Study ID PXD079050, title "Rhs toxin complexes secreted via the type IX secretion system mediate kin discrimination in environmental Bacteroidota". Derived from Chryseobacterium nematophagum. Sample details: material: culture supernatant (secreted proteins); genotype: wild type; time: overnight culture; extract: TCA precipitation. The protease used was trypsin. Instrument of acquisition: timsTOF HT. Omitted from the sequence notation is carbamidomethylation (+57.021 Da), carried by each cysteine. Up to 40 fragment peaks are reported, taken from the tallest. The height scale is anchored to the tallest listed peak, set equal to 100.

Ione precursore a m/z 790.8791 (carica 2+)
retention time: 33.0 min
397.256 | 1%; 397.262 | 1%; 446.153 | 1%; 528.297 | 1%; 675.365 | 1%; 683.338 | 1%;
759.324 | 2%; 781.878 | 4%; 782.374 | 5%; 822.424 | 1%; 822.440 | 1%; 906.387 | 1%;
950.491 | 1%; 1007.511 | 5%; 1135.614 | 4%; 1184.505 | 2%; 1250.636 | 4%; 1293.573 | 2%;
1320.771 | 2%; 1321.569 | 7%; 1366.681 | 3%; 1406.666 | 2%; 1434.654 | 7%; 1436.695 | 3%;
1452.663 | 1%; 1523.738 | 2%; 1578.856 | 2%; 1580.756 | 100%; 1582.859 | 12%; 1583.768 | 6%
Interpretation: GSADDKGQFFMHLK
Reliability: 0.99
Alternative assignments: -
Modifications: none | Calculated mass: 1579.7453 Da | Bond coverage: 13 of 13 | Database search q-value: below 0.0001 | Precursor neutral mass: 1579.744 Da | Order not fixed by the main ion series: none
Peaks accounted for:
397.256 | 1% = y3; 397.262 | 1% = unassigned; 446.153 | 1% = b5; 528.297 | 1% = y4; 675.365 | 1% = y5; 683.338 | 1% = y11++;
759.324 | 2% = b8; 781.878 | 4% = p-H2O++; 782.374 | 5% = p-NH3++; 822.424 | 1% = unassigned; 822.440 | 1% = y6; 906.387 | 1% = b9;
950.491 | 1% = y7; 1007.511 | 5% = y8; 1135.614 | 4% = y9; 1184.505 | 2% = b11; 1250.636 | 4% = y10; 1293.573 | 2% = a12;
1320.771 | 2% = unassigned; 1321.569 | 7% = b12; 1366.681 | 3% = unassigned; 1406.666 | 2% = unassigned; 1434.654 | 7% = b13; 1436.695 | 3% = y12;
1452.663 | 1% = unassigned; 1523.738 | 2% = y13; 1578.856 | 2% = unassigned; 1580.756 | 100% = p; 1582.859 | 12% = unassigned; 1583.768 | 6% = unassigned